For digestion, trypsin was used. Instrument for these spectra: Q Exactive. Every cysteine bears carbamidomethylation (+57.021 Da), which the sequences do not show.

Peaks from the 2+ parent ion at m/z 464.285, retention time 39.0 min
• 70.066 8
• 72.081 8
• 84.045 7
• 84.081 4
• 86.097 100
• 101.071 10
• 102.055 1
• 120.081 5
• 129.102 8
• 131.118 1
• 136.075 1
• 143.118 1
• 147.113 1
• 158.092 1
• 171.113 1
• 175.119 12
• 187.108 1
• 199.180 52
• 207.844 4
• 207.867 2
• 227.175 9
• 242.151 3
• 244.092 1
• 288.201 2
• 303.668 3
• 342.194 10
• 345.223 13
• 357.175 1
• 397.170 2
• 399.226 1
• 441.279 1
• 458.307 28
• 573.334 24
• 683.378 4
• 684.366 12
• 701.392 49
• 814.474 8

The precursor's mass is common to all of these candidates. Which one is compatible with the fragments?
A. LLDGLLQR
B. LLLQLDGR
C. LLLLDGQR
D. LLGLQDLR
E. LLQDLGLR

It's E: LLQDLGLR. Matched b and y ions per candidate: 5 for A, 4 for B, 4 for C, 5 for D and 8 for E.

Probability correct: 0.99
Fragment annotation: imm L/I (86.097) | a2 (199.180) | y6 (701.392) | y4 (458.307) | y5 (573.334) | y3 (345.223) | y1 (175.119) | y6-NH3 (684.366) | imm Q (101.071) | y6-H2O^2+ (342.194) | b2 (227.175) | y7 (814.474) | imm Q-NH3 (84.045) | y6-H2O (683.378) | int LQ (242.151) | y2 (288.201) | y1-NH3 (158.092) | int LG (171.113) | int LQD (357.175) | y4-NH3 (441.279) | int LG-CO (143.118) | int QD (244.092) | y7-NH3^2+ (399.226)